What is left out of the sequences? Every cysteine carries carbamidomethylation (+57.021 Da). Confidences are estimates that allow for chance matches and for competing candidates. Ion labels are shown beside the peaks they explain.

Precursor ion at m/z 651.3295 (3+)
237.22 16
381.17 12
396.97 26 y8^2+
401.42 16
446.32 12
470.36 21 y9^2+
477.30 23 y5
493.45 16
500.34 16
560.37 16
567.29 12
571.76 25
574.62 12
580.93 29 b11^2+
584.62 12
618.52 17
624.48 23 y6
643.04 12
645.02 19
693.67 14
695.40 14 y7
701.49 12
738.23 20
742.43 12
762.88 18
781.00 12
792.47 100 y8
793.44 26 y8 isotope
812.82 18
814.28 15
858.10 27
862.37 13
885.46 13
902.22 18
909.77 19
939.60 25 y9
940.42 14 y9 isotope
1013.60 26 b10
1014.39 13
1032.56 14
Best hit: KWGEDVGAVAFPAFGSTGR
Reliability: high
Alternative assignments: none close
Mods: none
Formula: C89H130N24O26
Calculated mass: 1950.9588 Da
Precursor error: +4.0 ppm
Intensity explained: 42%
Bond coverage: 5 of 18
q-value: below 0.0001
From protein: ABC transporter substrate-binding protein (L860_05025, A0A9X5LUS8)
Organism: Cutibacterium granulosum
Measured neutral mass: 1950.967 Da

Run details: In terms of species, the sample is from Cutibacterium granulosum DSM 20700. Digestion protease: trypsin. Instrument = Orbitrap Fusion Lumos; fragmentation = CID. Fragments were measured at unit resolution, so match them within 0.5 m/z.